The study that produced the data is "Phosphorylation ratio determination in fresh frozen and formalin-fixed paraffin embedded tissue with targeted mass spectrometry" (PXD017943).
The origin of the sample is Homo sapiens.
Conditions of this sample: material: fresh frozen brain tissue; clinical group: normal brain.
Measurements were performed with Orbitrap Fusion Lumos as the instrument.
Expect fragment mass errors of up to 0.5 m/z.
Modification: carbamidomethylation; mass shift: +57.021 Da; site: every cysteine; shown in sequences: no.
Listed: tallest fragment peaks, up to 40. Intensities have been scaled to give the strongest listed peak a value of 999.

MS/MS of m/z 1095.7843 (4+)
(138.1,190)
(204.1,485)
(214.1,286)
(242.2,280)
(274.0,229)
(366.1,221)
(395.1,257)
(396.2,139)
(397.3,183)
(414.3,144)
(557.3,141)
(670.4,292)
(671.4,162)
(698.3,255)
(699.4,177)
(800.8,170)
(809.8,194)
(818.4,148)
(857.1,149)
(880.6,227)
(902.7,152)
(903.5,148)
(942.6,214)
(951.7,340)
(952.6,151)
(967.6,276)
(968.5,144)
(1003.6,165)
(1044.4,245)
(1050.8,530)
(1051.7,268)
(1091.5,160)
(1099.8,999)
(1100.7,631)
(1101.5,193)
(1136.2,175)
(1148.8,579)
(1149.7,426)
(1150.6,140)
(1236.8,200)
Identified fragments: no ion series assigned
Assignment: unassigned